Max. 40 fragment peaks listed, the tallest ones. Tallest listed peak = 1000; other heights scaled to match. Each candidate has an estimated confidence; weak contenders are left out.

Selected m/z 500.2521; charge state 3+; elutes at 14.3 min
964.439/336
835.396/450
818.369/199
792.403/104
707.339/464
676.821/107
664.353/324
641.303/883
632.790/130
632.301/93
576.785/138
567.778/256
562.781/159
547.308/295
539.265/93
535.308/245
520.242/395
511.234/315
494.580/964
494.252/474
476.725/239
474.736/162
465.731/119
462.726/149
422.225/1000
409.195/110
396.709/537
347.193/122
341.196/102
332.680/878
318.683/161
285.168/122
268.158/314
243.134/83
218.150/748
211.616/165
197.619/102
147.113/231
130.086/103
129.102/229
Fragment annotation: 147.113 (y1 +K) | 218.150 (y2 +A) | 347.193 (y3 +E) | 547.308 (y5 +SI) | 707.339 (y6 +C[Carbamidomethyl]) | 835.396 (y7 +Q) | 964.439 (y8 +E) | 539.265 (y9²⁺ +L) | 285.168 (b2 +RQ) | 422.225 (b3 +H) | 211.616 (b3²⁺) | 535.308 (b4 +L) | 268.158 (b4²⁺) | 664.353 (b5 +E) | 332.680 (b5²⁺) | 792.403 (b6 +Q) | 396.709 (b6²⁺) | 476.725 (b7²⁺ +C[Carbamidomethyl]) | 520.242 (b8²⁺ +S) | 576.785 (b9²⁺ +I) | 641.303 (b10²⁺ +E) | 676.821 (b11²⁺ +A) | 129.102 (y1-H2O) | 130.086 (y1-NH3) | 818.369 (y7-NH3) | 409.195 (y7-H2O²⁺) | 511.234 (b8-H2O²⁺) | 567.778 (b9-H2O²⁺) | 632.301 (b10-H2O²⁺) | 632.790 (b10-NH3²⁺) | 494.252 (p-H2O³⁺) | 494.580 (p-NH3³⁺) | 243.134 (int(LE))
Putative peptide: RQHLEQC[Carbamidomethyl]SIEAK (confidence 99%)
Mods: carbamidomethylation on C7 | Chemical formula: C61H103N21O21S | Calculated mass: 1497.7358 Da | Precursor error: -0.9 ppm | Intensity explained: 92% | Measured neutral mass: 1497.734 Da | Stretches of unproven order: R1-Q2

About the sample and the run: Experimental condition: run type: standard. Note that fragmentation was by HCD. Origin: chemical peptide synthesis.